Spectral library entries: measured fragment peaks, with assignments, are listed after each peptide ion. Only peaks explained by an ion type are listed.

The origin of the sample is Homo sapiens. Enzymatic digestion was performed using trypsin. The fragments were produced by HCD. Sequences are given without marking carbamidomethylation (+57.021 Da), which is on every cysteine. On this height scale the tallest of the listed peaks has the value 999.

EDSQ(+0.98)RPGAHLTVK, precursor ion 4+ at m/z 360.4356
129.102	999	y1-H2O
130.086	896	y1-NH3
147.112	955	y1
217.081	118	a2
226.118	119	internal PGA
227.066	421	b2-H2O
246.180	314	y2
299.189	263	y5(2+)
326.865	224	y9(3+)
347.228	477	y3
363.176	124	internal PGAH
369.879	244	y10(3+)
373.182	312	internal SQ(+0.98)R
386.164	218	b7(2+)
398.890	602	y11(3+)
411.744	323	y8(2+)
437.232	137	y12(3+)
442.300	108	y4-H2O
460.312	483	y4
554.316	114	y10(2+)
597.374	121	y5
725.428	163	y7
Probability correct: 99%